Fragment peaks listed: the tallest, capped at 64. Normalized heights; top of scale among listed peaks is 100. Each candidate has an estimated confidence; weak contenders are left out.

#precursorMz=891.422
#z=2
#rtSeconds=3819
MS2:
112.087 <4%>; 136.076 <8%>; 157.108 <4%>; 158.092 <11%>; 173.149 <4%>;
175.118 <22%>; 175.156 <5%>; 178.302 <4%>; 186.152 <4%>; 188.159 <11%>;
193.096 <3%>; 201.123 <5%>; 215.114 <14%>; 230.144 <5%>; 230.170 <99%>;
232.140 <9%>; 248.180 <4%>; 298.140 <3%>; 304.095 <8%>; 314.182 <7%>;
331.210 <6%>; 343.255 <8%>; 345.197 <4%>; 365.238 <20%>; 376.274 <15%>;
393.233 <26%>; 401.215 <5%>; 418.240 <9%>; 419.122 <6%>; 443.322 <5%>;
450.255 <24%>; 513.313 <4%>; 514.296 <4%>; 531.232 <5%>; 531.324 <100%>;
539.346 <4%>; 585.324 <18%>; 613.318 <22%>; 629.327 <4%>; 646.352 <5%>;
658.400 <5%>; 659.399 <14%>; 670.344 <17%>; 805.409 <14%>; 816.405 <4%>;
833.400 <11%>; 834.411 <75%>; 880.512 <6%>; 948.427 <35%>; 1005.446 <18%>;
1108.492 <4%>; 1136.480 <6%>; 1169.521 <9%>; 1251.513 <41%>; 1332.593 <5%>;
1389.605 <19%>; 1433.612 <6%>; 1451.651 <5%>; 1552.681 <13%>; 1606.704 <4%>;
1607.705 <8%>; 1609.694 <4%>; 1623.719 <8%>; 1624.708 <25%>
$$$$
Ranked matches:
1. (+229.16)-YGYGYN(+0.98)GMDLSVGR	very high
Mods: a TMT 6/10/11-plex tag on the N-terminus and deamidation on N6
Formula: C76[13C]4H117N18[15N]O25S
Calculated monoisotopic mass: 1780.8293 Da
Bonds covered: 13 of 13
Marked peaks: 112.087 immonium R-NH3, 136.076 immonium Y, 157.108 y1-H2O, 158.092 y1-NH3, 175.118 y1, 201.123 internal LS, 215.114 y2-NH3, 230.170 tag ion, 232.140 y2, 304.095 internal N(+0.98)GM, 314.182 y3-NH3, 331.210 y3, 365.238 a1, 393.233 b1, 401.215 y4-NH3, 418.240 y4, 419.122 internal N(+0.98)GMD, 450.255 b2, 513.313 y5-H2O, 514.296 y5-NH3, 531.324 y5, 585.324 a3, 613.318 b3, 629.327 y6-NH3, 646.352 y6, 670.344 b4, 805.409 a5, 816.405 y8-H2O, 833.400 b5, 834.411 y8, 948.427 b6, 1005.446 b7, 1108.492 a8, 1136.480 b8, 1169.521 y11, 1251.513 b9, 1332.593 y12, 1389.605 y13, 1433.612 b11-H2O, 1451.651 b11, 1607.705 b13

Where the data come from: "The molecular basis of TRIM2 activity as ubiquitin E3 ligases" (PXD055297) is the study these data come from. The study covers Homo sapiens and Mus musculus. The sample: method: TMT isobaric labelling, high pH reversed-phase fractionation, nanoLC-MS/MS DDA; fraction: fraction 10. Enzyme: trypsin. Frag. method: HCD.